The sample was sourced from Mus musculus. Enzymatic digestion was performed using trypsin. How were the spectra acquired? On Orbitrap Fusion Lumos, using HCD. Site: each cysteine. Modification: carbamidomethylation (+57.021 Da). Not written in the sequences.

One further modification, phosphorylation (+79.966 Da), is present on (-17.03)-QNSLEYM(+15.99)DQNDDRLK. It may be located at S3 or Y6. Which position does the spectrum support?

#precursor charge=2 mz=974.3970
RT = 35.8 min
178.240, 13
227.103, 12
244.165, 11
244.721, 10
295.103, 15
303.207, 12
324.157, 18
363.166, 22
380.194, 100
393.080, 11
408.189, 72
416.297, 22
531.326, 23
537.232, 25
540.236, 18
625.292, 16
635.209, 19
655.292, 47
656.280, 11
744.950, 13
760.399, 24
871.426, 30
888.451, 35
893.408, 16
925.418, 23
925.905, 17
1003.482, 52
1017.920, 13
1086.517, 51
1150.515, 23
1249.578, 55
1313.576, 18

The modification lies on S3, hence (-17.03)-QNS(+79.97)LEYM(+15.99)DQNDDRLK. When tested against b3 at 393.080, b5 at 635.209 and y10 at 1313.576, the placement at S3 holds and the placement at Y6 does not.

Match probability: 99%
Peak annotations: b3-98 (295.103), b3 (393.080), b4-98 (408.189), y3 (416.297), y4 (531.326), b5-98 (537.232), b5 (635.209), y6 (760.399), y7-17 (871.426), y7 (888.451), y8 (1003.482), y9-64 (1086.517), y9 (1150.515), y10-64 (1249.578), y10 (1313.576)